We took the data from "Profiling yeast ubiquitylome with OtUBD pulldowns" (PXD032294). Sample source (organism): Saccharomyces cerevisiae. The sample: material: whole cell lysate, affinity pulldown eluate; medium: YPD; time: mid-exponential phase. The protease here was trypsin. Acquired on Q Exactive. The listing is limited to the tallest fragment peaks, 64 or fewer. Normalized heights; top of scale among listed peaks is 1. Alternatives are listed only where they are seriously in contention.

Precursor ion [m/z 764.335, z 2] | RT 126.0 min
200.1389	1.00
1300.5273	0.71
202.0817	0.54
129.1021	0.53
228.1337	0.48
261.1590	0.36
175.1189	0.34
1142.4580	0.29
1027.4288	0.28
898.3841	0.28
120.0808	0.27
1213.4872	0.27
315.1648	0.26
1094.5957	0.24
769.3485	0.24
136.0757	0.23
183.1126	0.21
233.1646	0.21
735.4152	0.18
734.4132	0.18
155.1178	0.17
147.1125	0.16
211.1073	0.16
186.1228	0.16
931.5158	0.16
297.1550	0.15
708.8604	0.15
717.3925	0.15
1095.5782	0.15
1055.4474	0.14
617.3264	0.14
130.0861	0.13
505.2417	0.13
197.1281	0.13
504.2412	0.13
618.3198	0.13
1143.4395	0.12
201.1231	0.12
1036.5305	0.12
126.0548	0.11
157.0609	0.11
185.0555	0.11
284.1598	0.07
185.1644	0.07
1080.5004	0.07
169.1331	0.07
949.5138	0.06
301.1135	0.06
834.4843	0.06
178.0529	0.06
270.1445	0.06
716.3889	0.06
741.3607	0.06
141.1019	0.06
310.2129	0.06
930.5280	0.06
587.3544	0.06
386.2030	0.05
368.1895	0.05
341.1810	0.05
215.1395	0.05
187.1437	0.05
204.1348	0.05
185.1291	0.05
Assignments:
120.0808  imm F
175.1189  y1
183.1126  int LS-18
185.1291  int AI
200.1389  a2
201.1231  int LS
211.1073  b2-17
228.1337  b2
297.1550  b3-18
315.1648  b3
368.1895  b4-18
386.2030  b4
769.3485  y6
898.3841  y7
1027.4288  y8
1142.4580  y9
1213.4872  y10
1300.5273  y11
Putative peptide: NLSADEEC[Methylthio]FNAIR
Chance of being right: 0.99
Also possible: none
Matched intensity: 46%
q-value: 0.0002
From protein: DNA mismatch repair protein HSM3 (HSM3, P38348)
Protein positions: 359-371
Observed mass: 1526.655 Da
Residues the ladder does not order: N1-L2, C8-I12